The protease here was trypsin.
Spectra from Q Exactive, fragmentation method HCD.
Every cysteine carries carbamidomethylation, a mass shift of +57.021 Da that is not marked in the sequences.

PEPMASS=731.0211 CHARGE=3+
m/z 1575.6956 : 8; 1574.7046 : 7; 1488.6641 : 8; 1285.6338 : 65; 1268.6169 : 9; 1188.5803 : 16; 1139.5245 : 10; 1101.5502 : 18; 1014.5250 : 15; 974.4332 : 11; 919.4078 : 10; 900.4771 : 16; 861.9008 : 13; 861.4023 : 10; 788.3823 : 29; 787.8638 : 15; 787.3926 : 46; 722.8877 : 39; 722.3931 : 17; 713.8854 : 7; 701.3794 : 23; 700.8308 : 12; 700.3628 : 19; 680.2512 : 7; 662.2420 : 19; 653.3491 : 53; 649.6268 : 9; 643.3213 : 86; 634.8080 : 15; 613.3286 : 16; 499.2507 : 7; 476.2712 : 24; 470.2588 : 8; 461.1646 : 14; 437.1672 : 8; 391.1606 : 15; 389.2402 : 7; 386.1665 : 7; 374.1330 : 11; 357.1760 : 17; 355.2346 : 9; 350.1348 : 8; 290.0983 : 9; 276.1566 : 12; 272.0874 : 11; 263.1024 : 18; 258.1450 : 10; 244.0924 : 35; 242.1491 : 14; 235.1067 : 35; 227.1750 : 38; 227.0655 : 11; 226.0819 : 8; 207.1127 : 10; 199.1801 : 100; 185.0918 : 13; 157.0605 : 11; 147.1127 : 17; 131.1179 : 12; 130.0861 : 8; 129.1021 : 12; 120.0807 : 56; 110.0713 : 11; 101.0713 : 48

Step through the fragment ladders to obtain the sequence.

Precursor neutral mass is 2190.041 Da (m/z 731.0211, charge state 3+).

The y ions, taken from the C-terminus, build up from water plus a proton (19.018):
y1 147.1127: +128.0949 = K
y2 276.1566: +129.0439 = E
y3 389.2402: +113.0836 = L/I
y4 476.2712: +87.0310 = S
y5 613.3286: +137.0574 = H
y6 700.3628: +87.0342 = S
y7 787.3926: +87.0298 = S
y8 900.4771: +113.0845 = L/I
y9 1014.5250: +114.0479 = N
y10 1101.5502: +87.0252 = S
y11 1188.5803: +87.0301 = S
y12 1285.6338: +97.0535 = P
Remainder from the last y ion to MH+: 905.41 = a stretch of undetermined residues

The b ladder begins at 1.007 (a proton) and is read from the N-terminus:
b2 227.1750: +226.1677 = possibly L/I + L/I
b3 355.2346: +128.0596 = Q
b4 470.2588: +115.0242 = D

Joining the ladders at b 470.2588 and y 1285.6338: 436.16 = a stretch of undetermined residues

Result: {226.1677}QD{436.16}PSSNLSSHSLEK, incomplete where a mass is shown. L = Leu or Ile.

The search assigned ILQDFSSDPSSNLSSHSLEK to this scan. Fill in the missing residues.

IL weighs 226.168, for the gap of 226.1677.
FSSD weighs 436.159, for the gap of 436.16.
Total: 2190.044 Da calculated, 2190.041 Da from the precursor.

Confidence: confident, 99%
Assigned peaks: {"101.0713": "imm(Q)", "110.0713": "imm(H)", "120.0807": "imm(F)", "129.1021": "y1-H2O", "130.0861": "y1-NH3", "147.1127": "y1", "185.0918": "int. PS", "199.1801": "a2", "207.1127": "int. FS-CO", "227.1750": "b2", "235.1067": "int. FS", "242.1491": "int. LQ", "244.0924": "int. QD", "258.1450": "y2-H2O", "263.1024": "int. DF", "272.0874": "int. SSD-H2O", "276.1566": "y2", "290.0983": "int. SSD", "350.1348": "int. DFS", "355.2346": "b3", "357.1760": "int. LQD", "386.1665": "int. PSSN", "389.2402": "y3", "391.1606": "int. QDF", "437.1672": "int. DFSS", "470.2588": "b4", "476.2712": "y4", "499.2507": "y9-NH3++", "613.3286": "y5", "634.8080": "y12-NH3++", "643.3213": "y12++", "700.3628": "y6", "700.8308": "y13++", "787.3926": "y7", "787.8638": "y15++", "861.4023": "y16++", "861.9008": "y16++ isotope", "900.4771": "y8", "974.4332": "y18-NH3++", "1014.5250": "y9", "1101.5502": "y10", "1188.5803": "y11", "1268.6169": "y12-NH3", "1285.6338": "y12"}